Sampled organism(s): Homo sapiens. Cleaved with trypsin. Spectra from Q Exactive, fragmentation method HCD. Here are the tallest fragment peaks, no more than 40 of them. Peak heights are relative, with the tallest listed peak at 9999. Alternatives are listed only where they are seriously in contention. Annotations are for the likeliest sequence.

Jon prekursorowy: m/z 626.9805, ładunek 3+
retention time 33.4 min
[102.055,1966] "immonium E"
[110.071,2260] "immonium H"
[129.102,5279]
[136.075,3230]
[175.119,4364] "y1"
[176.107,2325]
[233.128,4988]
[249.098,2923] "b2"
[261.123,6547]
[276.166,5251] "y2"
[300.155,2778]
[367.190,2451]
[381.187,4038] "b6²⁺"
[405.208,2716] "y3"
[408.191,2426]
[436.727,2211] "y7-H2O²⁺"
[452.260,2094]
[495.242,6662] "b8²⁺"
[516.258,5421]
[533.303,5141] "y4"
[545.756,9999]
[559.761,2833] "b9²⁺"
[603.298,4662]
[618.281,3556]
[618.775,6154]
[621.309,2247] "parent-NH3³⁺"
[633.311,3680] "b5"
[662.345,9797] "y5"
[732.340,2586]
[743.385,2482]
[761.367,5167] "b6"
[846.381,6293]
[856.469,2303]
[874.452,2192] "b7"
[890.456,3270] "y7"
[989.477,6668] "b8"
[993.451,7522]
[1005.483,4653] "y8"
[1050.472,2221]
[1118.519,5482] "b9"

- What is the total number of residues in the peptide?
  The peptide is 15 residues long.

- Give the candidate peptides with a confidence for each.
  (pyro)-QHLRDQLDEVEKETR
Match confidence: 99%
Also possible: none close

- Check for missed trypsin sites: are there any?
  2 (after R4 and K12).

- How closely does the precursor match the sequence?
  Expected m/z 626.9817; deviation -1.9 ppm.

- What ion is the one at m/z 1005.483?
  Ion: y8. m/z: 1005.483. Corresponds to the last 8 residues (DEVEKETR), charge 1+.